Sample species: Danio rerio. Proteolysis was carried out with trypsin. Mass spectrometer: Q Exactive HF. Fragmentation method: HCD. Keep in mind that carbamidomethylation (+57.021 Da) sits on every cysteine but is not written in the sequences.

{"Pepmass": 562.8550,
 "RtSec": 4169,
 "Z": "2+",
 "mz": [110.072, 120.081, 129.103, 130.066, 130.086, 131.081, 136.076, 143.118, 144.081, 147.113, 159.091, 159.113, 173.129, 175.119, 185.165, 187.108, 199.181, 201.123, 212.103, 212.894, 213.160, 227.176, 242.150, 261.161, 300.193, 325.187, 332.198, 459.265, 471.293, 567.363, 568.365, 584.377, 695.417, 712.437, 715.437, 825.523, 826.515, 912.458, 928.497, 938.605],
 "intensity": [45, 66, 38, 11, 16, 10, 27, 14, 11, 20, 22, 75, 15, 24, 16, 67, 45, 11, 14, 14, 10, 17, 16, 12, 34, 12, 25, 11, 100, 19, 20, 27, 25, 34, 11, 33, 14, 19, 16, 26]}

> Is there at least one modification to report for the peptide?
No, none.

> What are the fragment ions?
129.103: y1-18, 130.086: y1-17, 147.113: y1, 159.113: a2, 185.165: internal VL-28, 187.108: b2, 199.181: internal LL-28, 212.103: internal PN, 213.160: internal VL, 227.176: internal LL, 242.150: internal LQ, 300.193: b3, 325.187: internal IPN, 471.293: y4, 584.377: y5, 712.437: y6, 825.523: y7, 938.605: y8

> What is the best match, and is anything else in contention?
1. SVLLQIPNLK, probability 99%

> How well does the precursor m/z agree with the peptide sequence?
The expected m/z is 562.8555, making the error -0.9 ppm.

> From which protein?
long-chain-fatty-acid--CoA ligase (acsl4a, Q6PFP1), residues 210 to 219.

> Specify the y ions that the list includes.
y1, y4, y5, y6, y7 and y8.